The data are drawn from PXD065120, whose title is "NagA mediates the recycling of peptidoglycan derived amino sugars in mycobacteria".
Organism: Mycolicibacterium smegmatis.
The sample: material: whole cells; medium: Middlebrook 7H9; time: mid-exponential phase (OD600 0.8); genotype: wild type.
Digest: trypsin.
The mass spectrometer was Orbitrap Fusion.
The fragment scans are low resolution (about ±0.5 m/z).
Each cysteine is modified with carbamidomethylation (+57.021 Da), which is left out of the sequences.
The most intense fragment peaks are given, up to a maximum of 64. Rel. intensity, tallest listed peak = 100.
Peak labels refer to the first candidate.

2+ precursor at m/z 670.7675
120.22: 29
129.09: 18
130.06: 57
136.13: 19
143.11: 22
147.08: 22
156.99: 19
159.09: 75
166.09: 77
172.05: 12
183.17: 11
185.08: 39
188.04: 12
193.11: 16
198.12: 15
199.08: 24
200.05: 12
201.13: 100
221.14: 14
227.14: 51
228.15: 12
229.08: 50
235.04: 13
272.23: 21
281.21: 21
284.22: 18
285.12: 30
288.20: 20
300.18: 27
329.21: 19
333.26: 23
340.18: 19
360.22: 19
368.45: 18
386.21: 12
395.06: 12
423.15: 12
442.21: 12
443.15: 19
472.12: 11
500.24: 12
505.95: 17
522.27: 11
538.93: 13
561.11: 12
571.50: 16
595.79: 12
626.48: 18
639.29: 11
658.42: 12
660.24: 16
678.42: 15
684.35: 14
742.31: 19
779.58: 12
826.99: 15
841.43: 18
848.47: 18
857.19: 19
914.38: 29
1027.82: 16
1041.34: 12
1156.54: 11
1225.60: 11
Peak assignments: 166.09 (y1+ +F), 281.21 (y2+ +D), 285.12 (b3+ +AVN), 386.21 (b4+ +T), 742.31 (b7-NH3+), 143.11 (a2+), 120.22 (immonium F), 159.09 (immonium W)
Potential peptides:
- AVNTEDEDWDF (0.90)
Mods: none
Monoisotopic mass: 1339.5204 Da
Precursor error: +0.0 ppm
Source protein: Ribonucleoside-diphosphate reductase subunit beta (nrdF2, I7FIW0)
Protein positions: 314-324
Protein's organism: Mycolicibacterium smegmatis